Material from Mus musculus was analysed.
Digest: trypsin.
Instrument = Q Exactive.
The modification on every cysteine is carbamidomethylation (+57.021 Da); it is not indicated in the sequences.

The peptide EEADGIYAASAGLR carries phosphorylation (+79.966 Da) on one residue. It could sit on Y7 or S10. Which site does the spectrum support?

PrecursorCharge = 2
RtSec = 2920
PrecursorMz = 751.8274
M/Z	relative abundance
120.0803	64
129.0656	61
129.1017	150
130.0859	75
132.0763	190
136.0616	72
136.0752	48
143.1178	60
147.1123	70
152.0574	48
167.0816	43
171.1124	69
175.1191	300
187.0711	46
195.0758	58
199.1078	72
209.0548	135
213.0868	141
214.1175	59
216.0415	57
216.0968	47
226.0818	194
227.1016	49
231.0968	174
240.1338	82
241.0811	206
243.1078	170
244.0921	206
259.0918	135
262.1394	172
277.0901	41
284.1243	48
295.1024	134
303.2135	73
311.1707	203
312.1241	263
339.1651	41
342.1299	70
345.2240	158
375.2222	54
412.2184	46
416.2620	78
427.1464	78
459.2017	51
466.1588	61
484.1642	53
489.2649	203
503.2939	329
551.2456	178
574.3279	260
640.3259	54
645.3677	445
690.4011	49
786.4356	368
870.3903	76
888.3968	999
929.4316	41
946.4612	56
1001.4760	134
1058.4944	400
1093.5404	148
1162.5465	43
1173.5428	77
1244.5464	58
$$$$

The site turns out to be Y7: EEADGIY[Phospho]AASAGLR. y5 at 503.2939, y6 at 574.3279 and y7 at 645.3677 will fit Y7 but will not fit S10.

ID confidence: very strong
Assignments: 888.3968 (y8) | 645.3677 (y7) | 1058.4944 (y10) | 503.2939 (y5) | 175.1191 (y1) | 574.3279 (y6) | 241.0811 (b2-H2O) | 244.0921 (internal ADG) | 231.0968 (a2) | 345.2240 (y3) | 259.0918 (b2) | 1001.4760 (y9) | 416.2620 (y4) | 427.1464 (b4-H2O) | 1173.5428 (y11) | 870.3903 (y8-H2O) | 171.1124 (internal GI) | 129.0656 (internal AG) | 143.1178 (internal GI-CO) | 216.0415 (immonium Y(ph)) | 484.1642 (b5-H2O) | 136.0752 (immonium Y) | 216.0968 (internal SAG) | 187.0711 (internal AD)